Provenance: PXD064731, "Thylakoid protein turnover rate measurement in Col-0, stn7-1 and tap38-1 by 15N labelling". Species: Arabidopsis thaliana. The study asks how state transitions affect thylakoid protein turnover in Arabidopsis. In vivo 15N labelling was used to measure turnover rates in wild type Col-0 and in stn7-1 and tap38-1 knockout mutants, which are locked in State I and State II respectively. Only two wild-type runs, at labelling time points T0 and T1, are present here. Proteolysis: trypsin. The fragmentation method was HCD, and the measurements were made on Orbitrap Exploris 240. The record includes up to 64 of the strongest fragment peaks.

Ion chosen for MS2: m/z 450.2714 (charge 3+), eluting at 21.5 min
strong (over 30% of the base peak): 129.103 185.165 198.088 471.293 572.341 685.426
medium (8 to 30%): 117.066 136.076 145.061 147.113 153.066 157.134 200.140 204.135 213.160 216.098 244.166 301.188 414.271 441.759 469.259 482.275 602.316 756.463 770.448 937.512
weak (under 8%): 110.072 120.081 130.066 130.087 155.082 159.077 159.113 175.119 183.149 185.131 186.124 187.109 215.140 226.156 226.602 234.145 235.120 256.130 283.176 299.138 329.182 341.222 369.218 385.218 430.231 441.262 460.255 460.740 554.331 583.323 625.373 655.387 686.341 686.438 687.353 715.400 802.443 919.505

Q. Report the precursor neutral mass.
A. Taking the proton mass 1.00728 off the m/z and then multiplying by 3 gives 1347.792 Da.

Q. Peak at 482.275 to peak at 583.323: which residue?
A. The residue mass of threonine (T) is 101.048, which matches the gap of 101.048.

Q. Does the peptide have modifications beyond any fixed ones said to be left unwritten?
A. Modifications to report: none.

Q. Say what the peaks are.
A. 147.113: y(1) | 385.218: y(3) | 482.275: y(4) | 583.323: y(5) | 937.512: y(9) | 469.259: y(9)^2 | 625.373: y(12)^2 | 213.160: b(2) | 129.103: y(1)-H2O | 130.087: y(1)-NH3 | 919.505: y(9)-H2O | 460.255: y(9)-H2O^2 | 460.740: y(9)-NH3^2 | 185.165: a(2) | 110.072: imm(H)

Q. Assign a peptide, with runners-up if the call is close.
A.
1. VLAKPGSITPHTK 0.99

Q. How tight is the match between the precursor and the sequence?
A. m/z (calc) = 450.2698; error = +3.7 ppm.

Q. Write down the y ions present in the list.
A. y1, y3, y4, y5, y9 and y12.

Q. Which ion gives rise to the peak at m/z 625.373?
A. That's y(12)^2 at m/z 625.373, in other words the last 12 residues (LAKPGSITPHTK), charge 2+.